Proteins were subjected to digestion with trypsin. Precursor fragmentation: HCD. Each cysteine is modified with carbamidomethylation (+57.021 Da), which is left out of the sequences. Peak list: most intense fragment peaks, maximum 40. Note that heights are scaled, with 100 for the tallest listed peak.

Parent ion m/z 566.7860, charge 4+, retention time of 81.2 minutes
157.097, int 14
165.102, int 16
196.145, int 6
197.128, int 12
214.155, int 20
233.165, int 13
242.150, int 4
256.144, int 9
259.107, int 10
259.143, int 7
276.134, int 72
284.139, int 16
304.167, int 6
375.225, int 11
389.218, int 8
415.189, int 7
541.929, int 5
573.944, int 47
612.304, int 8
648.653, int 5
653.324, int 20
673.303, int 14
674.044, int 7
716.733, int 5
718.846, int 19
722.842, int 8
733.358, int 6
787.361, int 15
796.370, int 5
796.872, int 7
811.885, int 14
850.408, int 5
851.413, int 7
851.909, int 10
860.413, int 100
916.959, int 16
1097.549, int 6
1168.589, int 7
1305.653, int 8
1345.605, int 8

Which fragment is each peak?
375.225 [y3] | 733.358 [y6] | 1097.549 [y9] | 1168.589 [y10] | 1305.653 [y11] | 653.324 [y11++] | 718.846 [y12++] | 811.885 [y13++] | 860.413 [y14++] | 573.944 [y14+++] | 916.959 [y15++] | 157.097 [b1] | 304.167 [b2] | 851.413 [y14-H2O++] | 851.909 [y14-NH3++] | 214.155 [int(QI-CO)] | 242.150 [int(QI)] | 256.144 [int(PW-CO)] | 276.134 [int(FQ)] | 284.139 [int(PW)] | 389.218 [int(FQI)]

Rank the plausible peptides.
[+43.0058]-IFQIPWMHAARHGWDVEK
Chance of being right: 0.99

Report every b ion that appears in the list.
b1 and b2.

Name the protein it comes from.
Interferon regulatory factor 2 (IRF2, P14316), residues 33 to 50.

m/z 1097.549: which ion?
The annotation at m/z 1097.549 is y9, which stands for the last 9 residues (ARHGWDVEK), charge 1+.